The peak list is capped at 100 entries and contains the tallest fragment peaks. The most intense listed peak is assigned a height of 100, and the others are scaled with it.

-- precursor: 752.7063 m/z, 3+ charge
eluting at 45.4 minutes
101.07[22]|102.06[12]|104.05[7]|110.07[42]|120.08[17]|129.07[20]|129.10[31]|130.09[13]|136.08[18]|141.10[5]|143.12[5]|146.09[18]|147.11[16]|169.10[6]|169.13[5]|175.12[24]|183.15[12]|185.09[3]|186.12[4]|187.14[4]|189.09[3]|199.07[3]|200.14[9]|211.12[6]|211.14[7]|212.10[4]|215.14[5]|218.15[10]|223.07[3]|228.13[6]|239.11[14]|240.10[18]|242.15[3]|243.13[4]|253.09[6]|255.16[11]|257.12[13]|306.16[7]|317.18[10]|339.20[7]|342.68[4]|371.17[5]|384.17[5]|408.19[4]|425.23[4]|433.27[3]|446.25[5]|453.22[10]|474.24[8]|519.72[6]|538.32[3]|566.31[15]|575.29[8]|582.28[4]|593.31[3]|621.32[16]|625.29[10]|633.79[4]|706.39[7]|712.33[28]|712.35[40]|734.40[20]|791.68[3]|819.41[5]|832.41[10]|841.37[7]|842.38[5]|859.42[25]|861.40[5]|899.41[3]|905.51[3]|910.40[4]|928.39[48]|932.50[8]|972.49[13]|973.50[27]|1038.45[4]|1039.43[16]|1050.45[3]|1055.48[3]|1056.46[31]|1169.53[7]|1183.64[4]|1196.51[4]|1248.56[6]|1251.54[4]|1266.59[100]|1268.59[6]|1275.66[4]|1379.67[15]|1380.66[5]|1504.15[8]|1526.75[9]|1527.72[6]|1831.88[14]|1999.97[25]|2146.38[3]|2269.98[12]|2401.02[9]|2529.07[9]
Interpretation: QQPAPAHFLPIQSESSTFDR
Estimated probability: 99%
Modified residues: none; Chemical formula: C100H150N28O32; Precursor mass error: -0.0 ppm; Share of listed intensity explained: 65%; Backbone bonds with an ion: 13 of 19; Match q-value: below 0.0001; Protein match: Supervillin (Svil, Q8K4L3); Protein positions: 313-332; Protein's organism: Mus musculus; Order taken from the database: P3-A4, P5-A6, S16-D19
Explained peaks:
* 101.07 = a_1
* 102.06 = immonium E
* 110.07 = immonium H
* 120.08 = immonium F
* 141.10 = int. PA-CO
* 169.10 = int. PA
* 175.12 = y_1
* 183.15 = int. LP-CO
* 189.09 = int. ST
* 211.14 = int. LP
* 239.11 = b_2-H2O
* 240.10 = b_2-NH3
* 242.15 = int. IQ
* 257.12 = b_2
* 306.16 = int. PAH
* 339.20 = int. PIQ
* 408.19 = b_4-NH3
* 453.22 = int. PAHF
* 474.24 = int. PAPAH
* 519.72 = y_9-H2O 2+
* 566.31 = int. PAHFL
* 575.29 = b_6-H2O
* 593.31 = b_6
* 621.32 = int. PAPAHF
* 625.29 = y_5
* 633.79 = y_11 2+
* 712.33 = y_6
* 712.35 = b_7-H2O
* 832.41 = y_14 2+
* 841.37 = y_7
* 859.42 = b_8-H2O
* 910.40 = y_8-H2O
* 928.39 = y_8
* 972.49 = b_9-H2O
* 973.50 = b_9-NH3
* 1038.45 = y_9-H2O
* 1039.43 = y_9-NH3
* 1056.46 = y_9
* 1169.53 = y_10
* 1183.64 = b_11-NH3
* 1266.59 = y_11
* 1379.67 = y_12
* 1526.75 = y_13
* 1831.88 = y_16
* 1999.97 = y_18

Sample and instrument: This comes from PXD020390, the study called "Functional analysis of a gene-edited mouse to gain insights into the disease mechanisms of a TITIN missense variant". Source organism: Mus musculus. Experimental condition: material: heart. The protein sample was treated with trypsin for digestion. The instrument was Q Exactive.